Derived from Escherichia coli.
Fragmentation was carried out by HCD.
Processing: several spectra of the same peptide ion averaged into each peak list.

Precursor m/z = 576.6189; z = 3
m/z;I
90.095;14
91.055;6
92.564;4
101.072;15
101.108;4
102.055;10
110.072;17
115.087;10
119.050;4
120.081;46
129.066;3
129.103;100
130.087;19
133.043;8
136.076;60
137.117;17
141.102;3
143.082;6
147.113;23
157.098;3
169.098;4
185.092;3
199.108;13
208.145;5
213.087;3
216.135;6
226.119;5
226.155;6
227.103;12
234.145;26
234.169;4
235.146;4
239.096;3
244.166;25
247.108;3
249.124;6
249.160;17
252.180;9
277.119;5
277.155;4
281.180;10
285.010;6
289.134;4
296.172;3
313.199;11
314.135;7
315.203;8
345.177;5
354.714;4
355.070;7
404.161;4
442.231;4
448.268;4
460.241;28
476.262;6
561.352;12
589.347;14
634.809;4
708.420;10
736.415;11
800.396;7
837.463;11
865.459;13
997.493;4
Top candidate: GVRYLFEC(cam)KDPESK
Conf.: high, 99%
Not ruled out: none close
Monoisotopic mass: 1726.8349 Da
Bonds covered: 9 of 13
Source protein: Metal-binding protein ZinT (zinT, P76344)
Residues: 144-157
Taxon: Escherichia coli
Assigned peaks:
| m/z | ion |
|---|---|
| 101.108 | Imm-K |
| 102.055 | Imm-E |
| 120.081 | Imm-F |
| 129.103 | a2 |
| 130.087 | y1-NH3 |
| 133.043 | Imm-C(cam) |
| 136.076 | Imm-Y |
| 147.113 | y1 |
| 157.098 | b2 |
| 185.092 | int(DP-CO) |
| 199.108 | int(PE-CO) |
| 213.087 | int(DP) |
| 216.135 | y2-H2O |
| 227.103 | int(PE) |
| 234.145 | y2 |
| 235.146 | y2 M+1 |
| 249.124 | int(FE-CO) |
| 249.160 | int(YL-CO) |
| 277.119 | int(FE) |
| 277.155 | int(YL) |
| 289.134 | int(C(cam)K) |
| 296.172 | b3-NH3 |
| 313.199 | b3 |
| 314.135 | int(PES) |
| 345.177 | y3-H2O |
| 404.161 | int(C(cam)KD) |
| 442.231 | y4-H2O |
| 448.268 | a4 |
| 460.241 | y4 |
| 476.262 | b4 |
| 561.352 | a5 |
| 589.347 | b5 |
| 634.809 | b10^2 |
| 708.420 | a6 |
| 736.415 | b6 |
| 837.463 | a7 |
| 865.459 | b7 |